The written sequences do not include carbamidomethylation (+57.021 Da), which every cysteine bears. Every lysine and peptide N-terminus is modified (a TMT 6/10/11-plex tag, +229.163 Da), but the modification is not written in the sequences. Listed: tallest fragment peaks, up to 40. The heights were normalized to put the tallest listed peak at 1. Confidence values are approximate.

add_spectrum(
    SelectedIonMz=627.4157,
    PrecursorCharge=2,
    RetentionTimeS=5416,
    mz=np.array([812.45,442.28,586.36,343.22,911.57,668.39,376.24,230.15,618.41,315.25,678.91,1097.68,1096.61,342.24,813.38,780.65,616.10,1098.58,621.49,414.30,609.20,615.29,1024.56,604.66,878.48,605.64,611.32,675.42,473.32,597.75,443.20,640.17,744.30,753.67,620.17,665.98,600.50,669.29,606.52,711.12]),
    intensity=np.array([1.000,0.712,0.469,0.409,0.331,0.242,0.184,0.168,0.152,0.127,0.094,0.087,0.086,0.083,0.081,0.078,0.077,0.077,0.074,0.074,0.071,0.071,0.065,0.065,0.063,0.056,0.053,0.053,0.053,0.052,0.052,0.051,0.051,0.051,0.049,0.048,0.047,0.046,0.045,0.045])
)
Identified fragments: 315.25 is a1, 343.22 is b1, 376.24 is y1, 414.30 is a2, 442.28 is b2, 443.20 is b2 isotope, 586.36 is y3, 618.41 is parent-H2O++, 668.39 is b4, 669.29 is b4 isotope, 812.45 is y5, 813.38 is y5 isotope, 878.48 is b6, 911.57 is y6
Candidate: IVPEPLK, probability 0.90
Formula: C54[13C]8H106N10[15N]2O14
Calculated mass: 1252.8161 Da
Species: Homo sapiens
Precursor neutral mass: 1252.817 Da

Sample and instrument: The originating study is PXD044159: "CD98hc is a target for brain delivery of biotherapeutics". Sampled organism(s): Homo sapiens. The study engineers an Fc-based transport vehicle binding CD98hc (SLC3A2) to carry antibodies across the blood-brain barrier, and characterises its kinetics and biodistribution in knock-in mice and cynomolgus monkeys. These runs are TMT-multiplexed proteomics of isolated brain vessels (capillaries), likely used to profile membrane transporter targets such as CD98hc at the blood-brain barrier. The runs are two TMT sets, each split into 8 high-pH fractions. Cleaved with trypsin. Spectra were acquired by CID fragmentation; the instrument was Orbitrap Fusion. Expect fragment mass errors of up to 0.5 m/z.